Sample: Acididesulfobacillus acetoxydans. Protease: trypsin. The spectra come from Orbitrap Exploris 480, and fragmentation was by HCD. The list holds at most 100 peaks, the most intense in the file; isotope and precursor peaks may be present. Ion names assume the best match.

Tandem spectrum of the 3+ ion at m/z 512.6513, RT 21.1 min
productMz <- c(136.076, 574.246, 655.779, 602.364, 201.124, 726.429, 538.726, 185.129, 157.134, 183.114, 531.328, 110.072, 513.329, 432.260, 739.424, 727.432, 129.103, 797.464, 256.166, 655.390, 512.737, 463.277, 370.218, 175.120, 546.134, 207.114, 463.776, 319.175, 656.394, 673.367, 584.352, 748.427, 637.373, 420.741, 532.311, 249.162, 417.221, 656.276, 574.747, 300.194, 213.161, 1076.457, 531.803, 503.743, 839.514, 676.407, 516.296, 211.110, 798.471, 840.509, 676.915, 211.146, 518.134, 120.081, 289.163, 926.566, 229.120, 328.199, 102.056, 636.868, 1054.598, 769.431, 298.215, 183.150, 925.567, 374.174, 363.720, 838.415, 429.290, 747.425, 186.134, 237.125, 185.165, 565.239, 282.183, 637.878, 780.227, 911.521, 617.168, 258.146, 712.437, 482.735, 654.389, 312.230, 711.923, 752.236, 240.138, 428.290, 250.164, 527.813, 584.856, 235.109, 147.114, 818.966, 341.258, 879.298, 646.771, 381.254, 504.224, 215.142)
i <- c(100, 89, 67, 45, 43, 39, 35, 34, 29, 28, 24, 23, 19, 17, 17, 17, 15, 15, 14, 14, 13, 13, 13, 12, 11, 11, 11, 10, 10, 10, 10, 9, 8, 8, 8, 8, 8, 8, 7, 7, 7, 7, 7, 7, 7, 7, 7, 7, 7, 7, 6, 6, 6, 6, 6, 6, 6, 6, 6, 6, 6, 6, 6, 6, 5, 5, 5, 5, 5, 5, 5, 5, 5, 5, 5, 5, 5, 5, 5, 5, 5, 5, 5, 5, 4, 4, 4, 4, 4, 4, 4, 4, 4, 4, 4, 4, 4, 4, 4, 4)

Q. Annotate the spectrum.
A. 175.120 is y1, 289.163 is y3, 417.221 is y4, 516.296 is y5, 726.429 is y7, 363.720 is y7²⁺, 797.464 is y8, 925.567 is y9, 463.277 is y9²⁺, 1054.598 is y10, 527.813 is y10²⁺, 584.352 is y11²⁺, 676.407 is y13²⁺, 711.923 is y14²⁺, 185.129 is b2, 256.166 is b3, 157.134 is a2, 282.183 is int. APL, 298.215 is int. AII, 102.056 is imm E, 186.134 is b2 13C, 463.776 is y9²⁺ 13C, 584.856 is y11²⁺ 13C, 676.915 is y13²⁺ 13C, 727.432 is y7 13C, 798.471 is y8 13C, 926.566 is y9 13C

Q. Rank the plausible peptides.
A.
- LAAIIEKAPLVQGGR (99%)

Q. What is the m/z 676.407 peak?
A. At m/z 676.407: y13²⁺, corresponding to the last 13 residues (AIIEKAPLVQGGR), charge 2+.

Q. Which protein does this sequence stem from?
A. Cobalt-precorrin-7 (C15)-methyltransferase [decarboxylating]/trimethylsulfonium-tetrahydrofolate N-methyltransferase (DEACI_2573, A0A8S0WGH9), residues 329 to 343.